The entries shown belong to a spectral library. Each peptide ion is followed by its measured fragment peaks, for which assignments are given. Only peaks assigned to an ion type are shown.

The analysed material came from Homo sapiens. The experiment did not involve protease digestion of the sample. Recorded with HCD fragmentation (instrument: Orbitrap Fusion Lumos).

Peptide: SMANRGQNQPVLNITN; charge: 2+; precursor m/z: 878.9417
133.061, int 791 y1
169.133, int 1082 int PV-CO
191.084, int 377 a2
197.128, int 1188 int PV
200.139, int 1305 int LN-CO
215.139, int 668 int IT
216.097, int 414 y2-H2O
217.082, int 681 y2-NH3
219.079, int 409 b2
226.118, int 468 int QP
228.134, int 2173 int LN
234.108, int 3259 y2
310.212, int 574 int PVL
329.182, int 1086 y3-H2O
341.218, int 872 int LNI
347.192, int 475 y3
424.255, int 2090 int PVLN
442.265, int 408 int LNIT
485.712, int 768 b9-NH3(2+)
494.224, int 1896 b9(2+)
537.339, int 1470 int PVLNI
542.751, int 1052 b10(2+)
560.261, int 443 b5
583.773, int 805 b11-NH3(2+)
592.286, int 1433 b11(2+)
638.388, int 397 int PVLNIT
648.828, int 455 b12(2+)
697.332, int 453 b13-NH3(2+)
705.850, int 706 b13(2+)
717.346, int 609 a7
745.340, int 1132 b7
762.390, int 1543 b14(2+)
770.441, int 847 y7
804.401, int 396 b15-NH3(2+)
859.384, int 1726 b8
959.447, int 3191 a9
970.407, int 715 b9-NH3
987.442, int 10000 b9
1084.496, int 381 b10
1155.568, int 3396 a11
1166.534, int 485 b11-NH3
1183.563, int 4895 b11
1268.654, int 2103 a12
1296.647, int 3704 b12
1410.691, int 2766 b13
1495.776, int 1364 a14
1523.762, int 751 b14
Match confidence: 99%

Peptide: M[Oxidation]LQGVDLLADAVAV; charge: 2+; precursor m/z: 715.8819
118.086, int 739 y1
171.112, int 1414 y2-H2O
185.128, int 671 int LA
187.071, int 856 int AD
189.123, int 3948 y2
233.132, int 740 a2
258.108, int 2266 int ADA
261.126, int 1106 b2
286.140, int 698 int DAV
300.155, int 1565 int LAD
389.185, int 1367 b3
446.206, int 734 b4
517.277, int 796 a5
545.274, int 3777 b5
660.302, int 2795 b6
773.388, int 10000 b7
886.470, int 3455 b8
1072.536, int 3840 b10
1143.567, int 3811 b11
Match confidence: 99%

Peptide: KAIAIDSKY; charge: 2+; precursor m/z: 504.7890
136.076, int 3751 imm. Y
182.081, int 4115 y1
183.113, int 2298 b2-NH3
200.139, int 2875 b2
310.176, int 3771 y2
313.150, int 3123 int DSK-H2O
313.223, int 3866 b3
331.161, int 2377 int DSK
384.260, int 3996 b4
387.188, int 2595 int AIDS
397.208, int 8182 y3
496.278, int 4656 precursor-NH3(2+)
497.345, int 5320 b5
512.236, int 4585 y4
612.372, int 10000 b6
625.320, int 3516 y5
696.357, int 8759 y6
699.404, int 5909 b7
809.440, int 9296 y7
827.500, int 3077 b8
880.478, int 9542 y8
Match confidence: 99%